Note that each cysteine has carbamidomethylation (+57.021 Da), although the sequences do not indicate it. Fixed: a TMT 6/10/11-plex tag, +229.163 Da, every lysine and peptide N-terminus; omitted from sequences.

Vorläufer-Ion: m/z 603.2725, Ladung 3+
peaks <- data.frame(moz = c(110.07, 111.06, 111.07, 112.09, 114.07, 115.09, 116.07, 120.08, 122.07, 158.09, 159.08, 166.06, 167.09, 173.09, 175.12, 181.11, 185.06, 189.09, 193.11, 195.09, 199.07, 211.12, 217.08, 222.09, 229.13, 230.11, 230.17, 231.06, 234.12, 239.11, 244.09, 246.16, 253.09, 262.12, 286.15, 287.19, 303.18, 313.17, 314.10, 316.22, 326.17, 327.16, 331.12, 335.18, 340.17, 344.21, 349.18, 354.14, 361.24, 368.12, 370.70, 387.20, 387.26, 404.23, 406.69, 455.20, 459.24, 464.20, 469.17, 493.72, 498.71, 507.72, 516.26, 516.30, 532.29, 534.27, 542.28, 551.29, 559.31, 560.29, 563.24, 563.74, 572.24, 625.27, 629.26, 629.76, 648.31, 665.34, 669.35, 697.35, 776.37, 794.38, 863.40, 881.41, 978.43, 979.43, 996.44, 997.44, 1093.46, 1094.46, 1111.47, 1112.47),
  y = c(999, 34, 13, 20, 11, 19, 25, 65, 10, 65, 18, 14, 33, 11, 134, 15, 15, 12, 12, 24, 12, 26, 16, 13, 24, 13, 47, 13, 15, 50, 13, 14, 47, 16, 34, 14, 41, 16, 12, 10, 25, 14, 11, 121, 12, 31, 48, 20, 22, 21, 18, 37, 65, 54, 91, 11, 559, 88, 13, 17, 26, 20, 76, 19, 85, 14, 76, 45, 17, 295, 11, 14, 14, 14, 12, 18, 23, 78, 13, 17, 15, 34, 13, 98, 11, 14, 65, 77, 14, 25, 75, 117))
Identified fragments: 175.12: y1 | 246.16: y2 | 303.18: y3 | 404.23: y4 | 551.29: y5 | 665.34: y6 | 794.38: y7 | 881.41: y8 | 996.44: y9 | 1111.47: y10 | 287.19: b1 | 344.21: b2 | 459.24: b3 | 560.29: b4 | 697.35: b5 | 349.18: b5^2 | 406.69: b6^2 | 464.20: b7^2 | 507.72: b8^2 | 572.24: b9^2 | 629.26: b10^2 | 158.09: y1-NH3 | 229.13: y2-NH3 | 286.15: y3-NH3 | 387.20: y4-NH3 | 534.27: y5-NH3 | 648.31: y6-NH3 | 776.37: y7-H2O | 863.40: y8-H2O | 978.43: y9-H2O | 1093.46: y10-H2O | 542.28: b4-H2O | 340.17: b5-H2O^2 | 455.20: b7-H2O^2 | 563.24: b9-H2O^2 | 316.22: a2 | 532.29: a4 | 669.35: a5 | 159.08: int(TG) | 189.09: int(DT-CO) | 199.07: int(DT-H2O) | 211.12: int(TH-CO) | 217.08: int(DT) | 230.11: int(TGA) | 231.06: int(DD) | 234.12: int(NF-CO) | 239.11: int(TH) | 244.09: int(EN) | 253.09: int(HD) | 262.12: int(NF) | 331.12: int(SEN) | 354.14: int(DTH) | 368.12: int(HDD) | 469.17: int(DTHD) | 110.07: immonium H | 112.09: immonium R-NH3 | 120.08: immonium F | 230.17: cleaved tag | 563.74: b9-H2O^2 13C | 629.76: b10^2 13C | 997.44: y9 13C
Proposed sequence: GGDTHDDSENFTGAR, probability 0.99
Mods: only the fixed ones
Chemical formula: C70[13C]4H111N22[15N]O30
Calculated mass: 1806.7972 Da
Precursor mass error: -0.8 ppm
Matched intensity: 82%
Bonds covered: 14 of 14
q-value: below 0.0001
Taxon: Drosophila melanogaster
Measured neutral mass: 1806.796 Da

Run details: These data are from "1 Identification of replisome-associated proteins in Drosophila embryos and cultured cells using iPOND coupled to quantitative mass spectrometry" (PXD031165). Species of origin: Drosophila melanogaster. The sample: extract: iPOND streptavidin pull-down of EdU-labelled nascent chromatin; multiplexed conditions: EdU pulse and thymidine chase replicates. The protease used was trypsin. The method of fragmentation was HCD.